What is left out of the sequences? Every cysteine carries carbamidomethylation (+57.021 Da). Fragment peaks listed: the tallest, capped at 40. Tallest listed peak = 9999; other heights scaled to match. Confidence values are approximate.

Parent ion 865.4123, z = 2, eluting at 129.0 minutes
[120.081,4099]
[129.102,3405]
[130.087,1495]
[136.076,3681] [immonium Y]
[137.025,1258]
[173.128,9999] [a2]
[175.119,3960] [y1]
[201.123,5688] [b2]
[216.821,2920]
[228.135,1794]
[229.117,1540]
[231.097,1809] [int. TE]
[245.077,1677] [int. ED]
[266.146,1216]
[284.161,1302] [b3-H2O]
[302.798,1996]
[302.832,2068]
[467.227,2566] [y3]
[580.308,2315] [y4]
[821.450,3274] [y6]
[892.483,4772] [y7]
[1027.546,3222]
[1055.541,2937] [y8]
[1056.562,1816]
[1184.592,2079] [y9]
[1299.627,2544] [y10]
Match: SLTEDEYAQLLYER
Probability: 90%
PTMs: none
Formula: C76H116N18O28
Share of listed intensity explained: 64%
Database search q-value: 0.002
Protein's organism: Proteus mirabilis
Order not shown by the fragments: S1-L2, T3-E4, Q9-L10, Y12-E13

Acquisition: The study covers Candida albicans and Proteus mirabilis HI4320. Experimental condition: strain: HI4320; medium: KBM cell culture medium; treatment: none (unconditioned medium); time: 5 h. Proteins were subjected to digestion with trypsin. Spectrometer: Q Exactive HF.